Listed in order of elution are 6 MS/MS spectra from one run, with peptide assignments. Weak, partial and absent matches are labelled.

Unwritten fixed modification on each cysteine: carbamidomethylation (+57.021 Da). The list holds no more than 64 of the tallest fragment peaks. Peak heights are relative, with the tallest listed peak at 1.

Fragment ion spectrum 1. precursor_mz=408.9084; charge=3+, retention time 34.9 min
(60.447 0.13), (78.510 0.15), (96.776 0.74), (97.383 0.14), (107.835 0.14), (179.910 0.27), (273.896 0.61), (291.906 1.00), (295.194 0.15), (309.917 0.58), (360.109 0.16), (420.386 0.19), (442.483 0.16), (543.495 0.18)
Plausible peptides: unidentified
Precursor neutral mass: 1223.703 Da

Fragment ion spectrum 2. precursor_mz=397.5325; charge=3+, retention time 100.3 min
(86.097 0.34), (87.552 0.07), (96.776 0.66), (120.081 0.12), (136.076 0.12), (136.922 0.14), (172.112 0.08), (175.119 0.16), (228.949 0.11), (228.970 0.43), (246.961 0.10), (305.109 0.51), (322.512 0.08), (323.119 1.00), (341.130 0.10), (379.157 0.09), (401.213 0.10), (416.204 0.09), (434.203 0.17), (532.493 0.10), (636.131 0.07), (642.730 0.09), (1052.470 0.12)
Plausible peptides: unassigned
Precursor neutral mass: 1189.576 Da

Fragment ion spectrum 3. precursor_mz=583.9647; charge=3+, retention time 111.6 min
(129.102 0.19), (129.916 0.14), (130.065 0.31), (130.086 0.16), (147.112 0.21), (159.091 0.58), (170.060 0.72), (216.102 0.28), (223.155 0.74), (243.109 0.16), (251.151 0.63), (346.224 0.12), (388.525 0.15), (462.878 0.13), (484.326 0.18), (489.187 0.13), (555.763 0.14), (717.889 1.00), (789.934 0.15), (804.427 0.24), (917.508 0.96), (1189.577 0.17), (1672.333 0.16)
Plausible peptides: no peptide assigned
Precursor neutral mass: 1748.872 Da

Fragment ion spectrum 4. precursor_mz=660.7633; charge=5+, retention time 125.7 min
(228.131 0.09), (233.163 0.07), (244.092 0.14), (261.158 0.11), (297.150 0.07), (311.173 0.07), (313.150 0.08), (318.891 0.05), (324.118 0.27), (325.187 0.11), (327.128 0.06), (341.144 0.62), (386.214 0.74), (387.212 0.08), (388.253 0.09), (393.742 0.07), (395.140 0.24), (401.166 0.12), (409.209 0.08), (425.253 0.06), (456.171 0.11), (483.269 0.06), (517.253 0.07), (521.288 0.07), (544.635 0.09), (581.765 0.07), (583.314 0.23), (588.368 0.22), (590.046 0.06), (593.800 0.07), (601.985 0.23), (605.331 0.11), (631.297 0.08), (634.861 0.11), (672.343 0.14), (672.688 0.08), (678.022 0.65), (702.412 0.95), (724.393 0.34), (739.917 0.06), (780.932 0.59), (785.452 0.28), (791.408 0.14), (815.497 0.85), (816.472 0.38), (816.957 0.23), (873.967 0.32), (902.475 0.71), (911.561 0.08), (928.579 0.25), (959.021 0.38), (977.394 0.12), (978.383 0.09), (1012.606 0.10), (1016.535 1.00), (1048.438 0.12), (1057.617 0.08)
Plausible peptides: no peptide assigned
Precursor neutral mass: 3298.780 Da

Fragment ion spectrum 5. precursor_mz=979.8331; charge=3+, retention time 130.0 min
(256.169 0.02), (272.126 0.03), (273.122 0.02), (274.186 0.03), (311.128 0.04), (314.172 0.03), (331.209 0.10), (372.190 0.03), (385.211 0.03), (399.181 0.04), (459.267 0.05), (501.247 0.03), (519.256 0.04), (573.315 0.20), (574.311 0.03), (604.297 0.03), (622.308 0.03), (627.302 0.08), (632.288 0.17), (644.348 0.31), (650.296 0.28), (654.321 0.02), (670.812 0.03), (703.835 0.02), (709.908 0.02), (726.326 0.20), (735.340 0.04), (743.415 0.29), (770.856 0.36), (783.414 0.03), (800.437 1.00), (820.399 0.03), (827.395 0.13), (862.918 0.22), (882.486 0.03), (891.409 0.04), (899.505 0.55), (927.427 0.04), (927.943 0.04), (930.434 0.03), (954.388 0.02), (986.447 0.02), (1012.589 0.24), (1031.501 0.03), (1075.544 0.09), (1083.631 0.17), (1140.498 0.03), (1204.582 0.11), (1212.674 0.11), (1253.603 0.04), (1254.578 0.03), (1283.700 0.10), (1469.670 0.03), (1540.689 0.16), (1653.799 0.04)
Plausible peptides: no confident match
Precursor neutral mass: 2936.477 Da

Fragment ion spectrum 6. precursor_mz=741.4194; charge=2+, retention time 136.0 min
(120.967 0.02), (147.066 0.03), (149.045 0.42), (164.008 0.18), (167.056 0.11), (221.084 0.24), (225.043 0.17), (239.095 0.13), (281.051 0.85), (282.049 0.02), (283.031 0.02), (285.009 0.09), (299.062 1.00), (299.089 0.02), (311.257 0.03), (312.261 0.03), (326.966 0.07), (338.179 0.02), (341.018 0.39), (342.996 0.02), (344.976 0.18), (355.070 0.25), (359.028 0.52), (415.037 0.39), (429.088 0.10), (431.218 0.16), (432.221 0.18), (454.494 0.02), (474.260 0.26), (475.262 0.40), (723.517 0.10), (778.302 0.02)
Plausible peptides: unassigned
Precursor neutral mass: 1480.824 Da

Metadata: The study's record names Escherichia coli and Bacillus subtilis subsp. subtilis 6051-HGW. Sample details: strain: K12; material: cells; medium: M9 minimal medium with glucose; treatment: glucose-2-13C labeling; dose: 0% 13C2 glucose (natural abundance). Peptides were generated by digestion with trypsin. Setup: Q Exactive Plus, HCD.